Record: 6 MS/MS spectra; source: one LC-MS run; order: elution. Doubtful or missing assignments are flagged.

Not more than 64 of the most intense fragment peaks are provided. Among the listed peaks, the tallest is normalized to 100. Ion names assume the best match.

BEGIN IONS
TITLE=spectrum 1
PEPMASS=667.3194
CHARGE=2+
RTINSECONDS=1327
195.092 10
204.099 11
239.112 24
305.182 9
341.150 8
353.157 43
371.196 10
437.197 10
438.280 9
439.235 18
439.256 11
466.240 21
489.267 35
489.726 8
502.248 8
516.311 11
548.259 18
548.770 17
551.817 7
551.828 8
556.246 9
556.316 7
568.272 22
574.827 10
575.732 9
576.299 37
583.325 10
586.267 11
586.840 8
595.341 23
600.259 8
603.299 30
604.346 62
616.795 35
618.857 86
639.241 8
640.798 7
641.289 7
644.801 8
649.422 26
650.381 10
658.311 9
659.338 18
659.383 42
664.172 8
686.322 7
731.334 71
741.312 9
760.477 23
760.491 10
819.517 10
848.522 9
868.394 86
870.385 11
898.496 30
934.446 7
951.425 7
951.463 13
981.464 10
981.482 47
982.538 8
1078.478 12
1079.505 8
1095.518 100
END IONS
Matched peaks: 439.235: y3 | 568.272: y4 | 731.334: y5 | 868.394: y6 | 981.482: y7 | 1095.518: y8 | 548.259: y8++ | 616.795: y9++ | 239.112: b2 | 353.157: b3 | 466.240: b4 | 603.299: b5 | 586.267: b5-NH3 | 489.726: b8-H2O++ | 658.311: precursor-H2O++ | 502.248: internal HNIH
ID: THNIHYETYR
Match confidence: 99%
Modified residues: none; Cleavages seen: 7 of 9; Precursor neutral mass: 1332.624 Da; Residues the ladder does not order: T8-R10

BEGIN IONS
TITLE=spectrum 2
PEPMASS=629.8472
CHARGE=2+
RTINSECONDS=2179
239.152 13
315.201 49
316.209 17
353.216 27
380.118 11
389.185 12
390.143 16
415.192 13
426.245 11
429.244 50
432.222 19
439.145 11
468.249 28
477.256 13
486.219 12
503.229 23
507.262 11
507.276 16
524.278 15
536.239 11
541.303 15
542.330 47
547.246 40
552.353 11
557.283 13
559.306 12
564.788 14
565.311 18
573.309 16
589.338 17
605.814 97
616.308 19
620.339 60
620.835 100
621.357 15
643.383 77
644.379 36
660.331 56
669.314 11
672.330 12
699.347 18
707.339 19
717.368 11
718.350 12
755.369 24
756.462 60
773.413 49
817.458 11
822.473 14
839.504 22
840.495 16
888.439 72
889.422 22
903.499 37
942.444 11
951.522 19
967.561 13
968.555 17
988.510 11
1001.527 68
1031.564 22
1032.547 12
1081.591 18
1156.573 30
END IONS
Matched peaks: 315.201: y3 | 429.244: y4 | 542.330: y5 | 643.383: y6 | 756.462: y7 | 903.499: y8 | 1031.564: y9 | 573.309: y10++ | 503.229: b4 | 616.308: b5 | 717.368: b6 | 839.504: y8-CH4SO | 967.561: y9-CH4SO | 507.276: y9-H2O++ | 541.303: y10-CH4SO++ | 564.788: y10-NH3++ | 699.347: b6-H2O | 620.835: precursor-H2O++ | 389.185: internal QM[Oxidation]L | 390.143: internal NQM[Oxidation]
ID: INQM[Oxidation]LTINPAK
Match confidence: 99%
Modified residues: oxidation on M4; Cleavages seen: 8 of 10; Precursor neutral mass: 1257.680 Da; Residues the ladder does not order: P9-K11

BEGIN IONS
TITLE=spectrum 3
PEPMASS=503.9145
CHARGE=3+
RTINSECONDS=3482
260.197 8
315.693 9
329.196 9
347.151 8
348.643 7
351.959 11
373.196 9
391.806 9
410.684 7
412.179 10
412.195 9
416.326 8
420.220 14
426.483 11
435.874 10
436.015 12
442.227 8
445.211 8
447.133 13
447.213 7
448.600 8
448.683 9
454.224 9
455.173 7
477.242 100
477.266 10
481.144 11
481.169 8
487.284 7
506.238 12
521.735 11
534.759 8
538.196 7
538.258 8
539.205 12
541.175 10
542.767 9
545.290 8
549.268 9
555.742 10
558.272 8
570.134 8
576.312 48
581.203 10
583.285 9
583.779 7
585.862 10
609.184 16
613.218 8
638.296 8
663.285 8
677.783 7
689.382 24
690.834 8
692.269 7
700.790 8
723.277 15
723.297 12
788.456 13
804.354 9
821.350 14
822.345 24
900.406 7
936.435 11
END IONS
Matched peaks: 420.220: y4 | 477.242: y5 | 576.312: y6 | 689.382: y7 | 788.456: y8 | 609.184: b5 | 821.350: b7
ID: GQIQEIVLVGGSTR and an iron(III) ion in place of three protons (+52.911 Da), position not fixed by the fragments
Match confidence: 40%
Precursor neutral mass: 1508.722 Da

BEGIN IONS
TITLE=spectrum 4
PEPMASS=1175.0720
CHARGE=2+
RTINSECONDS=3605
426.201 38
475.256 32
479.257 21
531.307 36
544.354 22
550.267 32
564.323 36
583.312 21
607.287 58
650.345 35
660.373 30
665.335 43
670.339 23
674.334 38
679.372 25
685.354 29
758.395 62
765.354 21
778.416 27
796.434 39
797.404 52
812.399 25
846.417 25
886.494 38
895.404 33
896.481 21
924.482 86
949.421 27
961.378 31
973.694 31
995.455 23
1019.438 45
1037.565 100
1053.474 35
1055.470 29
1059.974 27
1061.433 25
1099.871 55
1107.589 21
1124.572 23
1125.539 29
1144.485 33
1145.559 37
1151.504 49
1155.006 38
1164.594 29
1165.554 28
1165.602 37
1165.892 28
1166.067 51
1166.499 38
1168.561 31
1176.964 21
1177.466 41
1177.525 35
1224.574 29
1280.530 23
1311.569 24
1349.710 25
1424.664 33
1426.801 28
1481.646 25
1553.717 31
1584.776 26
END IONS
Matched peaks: 550.267: y5 | 607.287: y6 | 765.354: y8 | 995.455: y10 | 1224.574: y13 | 1311.569: y14 | 1424.664: y15 | 797.404: b8 | 1584.776: b16 | 650.345: b7-H2O | 1107.589: b11-H2O | 1166.067: precursor-H2O++
ID: IPAADLSEQISTAGTEASGTGNMK
Match confidence: 80%
Precursor neutral mass: 2348.129 Da

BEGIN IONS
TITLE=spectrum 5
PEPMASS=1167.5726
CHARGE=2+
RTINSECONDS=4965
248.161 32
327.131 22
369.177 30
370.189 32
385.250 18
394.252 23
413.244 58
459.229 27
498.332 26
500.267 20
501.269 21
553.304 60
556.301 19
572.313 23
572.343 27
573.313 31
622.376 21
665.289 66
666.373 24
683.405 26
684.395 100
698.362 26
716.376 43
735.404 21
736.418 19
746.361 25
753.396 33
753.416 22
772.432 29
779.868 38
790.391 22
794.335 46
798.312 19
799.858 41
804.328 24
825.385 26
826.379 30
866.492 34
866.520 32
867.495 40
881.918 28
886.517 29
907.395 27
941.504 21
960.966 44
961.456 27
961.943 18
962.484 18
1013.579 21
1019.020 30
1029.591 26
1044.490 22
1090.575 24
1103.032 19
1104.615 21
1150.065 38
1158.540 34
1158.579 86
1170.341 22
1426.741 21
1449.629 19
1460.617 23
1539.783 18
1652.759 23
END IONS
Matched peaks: 248.161: y2 | 665.289: y5 | 794.335: y6 | 1044.490: y8 | 1449.629: y11 | 825.385: y13++ | 881.918: y14++ | 960.966: y16++ | 413.244: b4 | 500.267: b5 | 684.395: b7 | 1426.741: b13 | 553.304: b6-H2O | 666.373: b7-H2O | 753.416: b8-H2O | 866.492: b9-H2O | 1158.579: precursor-NH3++ | 501.269: b5 isotope | 867.495: b9-H2O isotope
ID: DALLSALSIQNYHLEC[Propionamide]NETK as its M+1 isotope
Match confidence: 85%
Modified residues: propionamide on C16; Cleavages seen: 10 of 19; Precursor neutral mass: 2333.131 Da (M+1 peak); Residues the ladder does not order: D1-L4, S8-I9, Q10-Y12, C16-E18, T19-K20

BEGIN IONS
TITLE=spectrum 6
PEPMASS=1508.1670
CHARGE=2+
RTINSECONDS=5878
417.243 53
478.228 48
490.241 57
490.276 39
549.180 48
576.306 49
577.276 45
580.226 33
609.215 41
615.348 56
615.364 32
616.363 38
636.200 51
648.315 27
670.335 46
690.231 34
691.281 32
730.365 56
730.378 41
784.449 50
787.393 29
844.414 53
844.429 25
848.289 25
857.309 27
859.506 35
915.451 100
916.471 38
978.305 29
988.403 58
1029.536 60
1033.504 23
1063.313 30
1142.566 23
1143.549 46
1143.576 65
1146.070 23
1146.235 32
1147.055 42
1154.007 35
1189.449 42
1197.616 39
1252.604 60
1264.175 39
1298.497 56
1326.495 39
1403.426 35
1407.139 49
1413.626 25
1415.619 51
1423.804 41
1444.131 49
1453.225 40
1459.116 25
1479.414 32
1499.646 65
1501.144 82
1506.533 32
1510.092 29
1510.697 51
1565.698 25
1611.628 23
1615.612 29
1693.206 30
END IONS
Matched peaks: 417.243: y3 | 615.348: y5 | 730.378: y6 | 844.414: y7 | 915.451: y8 | 1142.566: y10 | 1147.055: y20++ | 1407.139: y24++ | 1326.495: b12 | 1499.646: precursor-NH3++
ID: SDFEEN[Deamidated]GSMDNVC[Propionamide]LFLNLANDPTIER
Match confidence: 60%
Close rivals: SDFEENGSMDN[Deamidated]VC[Propionamide]LFLNLANDPTIER (prob. 10%)
Precursor neutral mass: 3014.319 Da

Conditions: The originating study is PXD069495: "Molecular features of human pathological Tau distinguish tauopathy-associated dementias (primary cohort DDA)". Sampled organism(s): Homo sapiens. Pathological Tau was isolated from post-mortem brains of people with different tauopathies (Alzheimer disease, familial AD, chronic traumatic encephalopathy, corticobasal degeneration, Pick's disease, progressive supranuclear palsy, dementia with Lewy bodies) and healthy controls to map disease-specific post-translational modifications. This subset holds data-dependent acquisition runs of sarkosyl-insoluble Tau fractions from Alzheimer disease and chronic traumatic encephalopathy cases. Cortex homogenised, sarkosyl-insoluble fraction isolated by ultracentrifugation, FASP trypsin digestion with acrylamide alkylation, C18 desalting; nanoElute C18 90 min gradient on timsTOF Pro in DDA-PASEF mode. The sample: material: cerebral cortex; clinical group: Alzheimer disease; extract: sarkosyl-insoluble fraction. Digestion was done with trypsin. The instrument in this experiment was timsTOF Pro.